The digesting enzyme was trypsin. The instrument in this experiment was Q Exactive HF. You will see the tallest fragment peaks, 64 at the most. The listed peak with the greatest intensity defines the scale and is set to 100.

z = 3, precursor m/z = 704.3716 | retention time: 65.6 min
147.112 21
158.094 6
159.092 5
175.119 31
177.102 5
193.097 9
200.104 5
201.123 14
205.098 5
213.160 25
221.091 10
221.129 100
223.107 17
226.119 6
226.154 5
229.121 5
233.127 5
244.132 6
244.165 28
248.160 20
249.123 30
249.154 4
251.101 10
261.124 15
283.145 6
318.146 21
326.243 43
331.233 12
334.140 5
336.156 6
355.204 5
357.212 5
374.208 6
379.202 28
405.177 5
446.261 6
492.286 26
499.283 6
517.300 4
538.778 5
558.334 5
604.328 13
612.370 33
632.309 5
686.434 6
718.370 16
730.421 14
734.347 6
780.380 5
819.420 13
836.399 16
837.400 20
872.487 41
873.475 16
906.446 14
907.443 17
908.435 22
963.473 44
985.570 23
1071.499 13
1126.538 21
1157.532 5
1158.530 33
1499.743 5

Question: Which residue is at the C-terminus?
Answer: K (lysine).

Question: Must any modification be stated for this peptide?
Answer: No, none.

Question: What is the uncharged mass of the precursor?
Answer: (m/z − 1.00728) × 3 = 2110.093 Da.

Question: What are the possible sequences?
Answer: AAIDKIPYIYGSTNSADALK
Confidence in the match: 99%

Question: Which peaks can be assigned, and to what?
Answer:
147.112,y1
331.233,y3
446.261,y4
517.300,y5
604.328,y6
718.370,y7
819.420,y8
906.446,y9
963.473,y10
1126.538,y11
1499.743,y14
499.283,b5
612.370,b6
872.487,b8
985.570,b9
357.212,internal-IDK
374.208,internal-IPY

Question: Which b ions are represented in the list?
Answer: b5, b6, b8 and b9.

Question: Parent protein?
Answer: Uncharacterized protein (DPMN_184266, A0A9D4I679), residues 1319 to 1338; the same sequence is also encoded elsewhere (other genes: 1).

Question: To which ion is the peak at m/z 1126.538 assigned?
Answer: At m/z 1126.538: y11, corresponding to the last 11 residues (YGSTNSADALK), charge 1+.

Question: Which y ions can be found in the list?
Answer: y1, y3, y4, y5, y6, y7, y8, y9, y10, y11 and y14.